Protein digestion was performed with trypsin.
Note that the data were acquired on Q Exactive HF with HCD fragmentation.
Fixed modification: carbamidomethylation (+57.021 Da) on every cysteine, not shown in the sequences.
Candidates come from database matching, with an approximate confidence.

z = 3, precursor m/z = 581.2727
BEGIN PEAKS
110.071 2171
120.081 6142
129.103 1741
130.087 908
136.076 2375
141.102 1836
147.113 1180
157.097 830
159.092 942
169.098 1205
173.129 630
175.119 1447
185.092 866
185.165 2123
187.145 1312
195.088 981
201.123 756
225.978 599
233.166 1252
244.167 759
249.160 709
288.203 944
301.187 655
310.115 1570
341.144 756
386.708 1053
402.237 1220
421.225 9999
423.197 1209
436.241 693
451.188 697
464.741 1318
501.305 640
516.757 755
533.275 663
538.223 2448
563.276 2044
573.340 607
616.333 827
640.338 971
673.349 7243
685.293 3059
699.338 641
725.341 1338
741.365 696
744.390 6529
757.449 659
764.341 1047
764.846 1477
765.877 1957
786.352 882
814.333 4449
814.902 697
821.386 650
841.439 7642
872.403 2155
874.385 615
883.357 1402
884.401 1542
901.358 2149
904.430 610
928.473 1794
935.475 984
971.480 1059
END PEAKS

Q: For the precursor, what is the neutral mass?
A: In daltons, 1740.796, from (m/z − 1.00728) × 3.

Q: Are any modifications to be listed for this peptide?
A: No, nothing to report.

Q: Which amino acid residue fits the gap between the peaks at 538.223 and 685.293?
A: The spacing of 147.070 matches phenylalanine (F), whose residue mass is 147.068.

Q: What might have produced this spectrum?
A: GHDIDFESPAGDVTGPK [99%]

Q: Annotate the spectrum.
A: H immonium at 110.071, F immonium at 120.081, y1-H2O at 129.103, y1-NH3 at 130.087, internal PA-CO at 141.102, y1 at 147.113, internal SP-CO at 157.097, internal PA at 169.098, internal VT-CO at 173.129, internal SP at 185.092, b2 at 195.088, internal VT at 201.123, y2 at 244.167, y3 at 301.187, b3 at 310.115, internal PAGD at 341.144, y4 at 402.237, y9²⁺ at 421.225, b4 at 423.197, b8²⁺ at 451.188, y10²⁺ at 464.741, y5 at 501.305, b5 at 538.223, y6 at 616.333, y7 at 673.349, b6 at 685.293, y8 at 744.390, b7 at 814.333, y9 at 841.439, b8-H2O at 883.357, b8 at 901.358, y10 at 928.473

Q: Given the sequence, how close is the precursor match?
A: Compared with the calculated m/z (581.2724), the error amounts to +0.4 ppm.

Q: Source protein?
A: Neuroblast differentiation-associated protein AHNAK-like (A0A8D3CKB0), residues 1721 to 1737 (other genes whose proteins hold it: 3).